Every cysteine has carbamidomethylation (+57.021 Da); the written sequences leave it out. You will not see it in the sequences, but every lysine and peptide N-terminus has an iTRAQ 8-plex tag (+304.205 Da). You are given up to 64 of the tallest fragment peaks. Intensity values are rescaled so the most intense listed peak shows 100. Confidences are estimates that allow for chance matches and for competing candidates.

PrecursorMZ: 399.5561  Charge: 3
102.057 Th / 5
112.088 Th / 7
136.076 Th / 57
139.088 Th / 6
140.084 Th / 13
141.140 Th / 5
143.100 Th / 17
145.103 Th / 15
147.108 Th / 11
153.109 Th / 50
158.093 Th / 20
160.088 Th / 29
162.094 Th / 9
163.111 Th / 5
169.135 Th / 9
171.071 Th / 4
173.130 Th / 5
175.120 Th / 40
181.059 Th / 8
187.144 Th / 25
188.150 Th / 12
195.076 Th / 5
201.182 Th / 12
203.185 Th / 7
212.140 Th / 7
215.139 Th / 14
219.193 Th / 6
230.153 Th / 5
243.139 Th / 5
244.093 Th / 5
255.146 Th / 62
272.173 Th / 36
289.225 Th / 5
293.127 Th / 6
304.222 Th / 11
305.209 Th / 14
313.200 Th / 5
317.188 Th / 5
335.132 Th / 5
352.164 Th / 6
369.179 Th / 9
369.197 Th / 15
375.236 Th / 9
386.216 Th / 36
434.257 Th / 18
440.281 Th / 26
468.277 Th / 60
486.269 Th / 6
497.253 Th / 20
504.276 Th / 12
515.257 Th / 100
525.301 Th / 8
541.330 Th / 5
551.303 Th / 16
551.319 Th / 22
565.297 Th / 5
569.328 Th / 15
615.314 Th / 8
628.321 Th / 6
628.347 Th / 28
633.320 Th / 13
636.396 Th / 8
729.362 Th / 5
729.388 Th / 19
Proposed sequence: YTIENPR
Confidence in the match: very strong
Competing matches: none found
Chemical formula: C46[13C]7H85N14[15N]O16; Intensity explained: 58%; Source protein: Staphylococcal nuclease domain-containing protein 1 (Snd1, Q78PY7); Taxon: Mus musculus; Measured neutral mass: 1195.646 Da; Order not fixed by the main ion series: none
Marked peaks: 112.088 (imm. R-NH3) | 136.076 (imm. Y) | 158.093 (y1-NH3) | 175.120 (y1) | 187.144 (TI-CO internal) | 215.139 (TI internal) | 244.093 (EN internal) | 255.146 (y2-NH3) | 272.173 (y2) | 386.216 (y3) | 440.281 (a1) | 468.277 (b1) | 497.253 (y4-H2O) | 515.257 (y4) | 541.330 (a2) | 551.319 (b2-H2O) | 569.328 (b2) | 628.347 (y5) | 729.388 (y6)

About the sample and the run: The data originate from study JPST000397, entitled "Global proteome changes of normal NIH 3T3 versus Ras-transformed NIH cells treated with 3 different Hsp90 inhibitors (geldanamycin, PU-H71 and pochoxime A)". The sample under study is from Mus musculus. Sample conditions: material: cultured fibroblast cells; time: 24 h treatment; medium: DMEM with 10% fetal bovine serum; mixed in run: normal NIH-3T3 and Ras-transformed NIH-3T3 cells treated with vehicle (DMSO), geldanamycin, PU-H71 or pochoxime A. Proteins were digested with trypsin. Instrument = TripleTOF 5600.